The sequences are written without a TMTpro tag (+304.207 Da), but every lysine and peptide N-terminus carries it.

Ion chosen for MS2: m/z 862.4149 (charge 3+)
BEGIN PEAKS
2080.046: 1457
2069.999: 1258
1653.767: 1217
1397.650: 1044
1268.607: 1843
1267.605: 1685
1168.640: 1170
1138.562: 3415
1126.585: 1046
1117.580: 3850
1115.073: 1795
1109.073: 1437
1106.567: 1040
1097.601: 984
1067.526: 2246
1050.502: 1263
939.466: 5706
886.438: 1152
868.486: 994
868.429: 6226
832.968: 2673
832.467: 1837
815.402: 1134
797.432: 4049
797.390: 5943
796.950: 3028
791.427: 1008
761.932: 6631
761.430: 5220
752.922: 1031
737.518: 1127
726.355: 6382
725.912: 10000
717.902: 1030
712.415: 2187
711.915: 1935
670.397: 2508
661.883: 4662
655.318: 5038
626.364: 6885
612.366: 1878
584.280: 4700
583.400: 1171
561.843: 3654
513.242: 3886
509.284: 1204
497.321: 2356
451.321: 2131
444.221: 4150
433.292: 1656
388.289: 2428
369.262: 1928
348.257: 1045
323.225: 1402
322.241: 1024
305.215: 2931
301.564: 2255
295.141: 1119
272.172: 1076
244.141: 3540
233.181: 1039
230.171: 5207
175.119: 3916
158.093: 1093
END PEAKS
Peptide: KQQEEAQAAAAAAS(ph)AES(ph)R - 99%
Modified residues: phosphorylation on S14 and phosphorylation on S17
Calculated mass: 2584.2181 Da
Precursor mass error: +1.9 ppm
Intensity explained: 40%
Bonds covered: 11 of 17
Protein: Sodium channel protein type 2 subunit alpha (Scn2a, B1AWN6)
Neutral mass: 2584.223 Da
Stretches of unproven order: A11-S17
Labelled peaks: 725.912 (b7(2+)); 626.364 (b5(2+)); 761.932 (b8(2+)+i); 761.430 (b8(2+)); 661.883 (b6(2+)); 444.221 (y4-98); 175.119 (y1); 561.843 (b4(2+)); 244.141 (y2-98); 796.950 (b9(2+)); 305.215 (intact tag); 832.968 (b10(2+)+i); 497.321 (b3(2+)); 369.262 (b1(2+)); 832.467 (b10(2+)); 433.292 (b2(2+)); 737.518 (b1); 158.093 (y1-17); 752.922 (b8-17(2+))

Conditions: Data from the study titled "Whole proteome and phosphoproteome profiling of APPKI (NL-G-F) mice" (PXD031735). Source organism: Mus musculus. Digest: trypsin. Fragmentation by HCD; spectra measured on Q Exactive HF.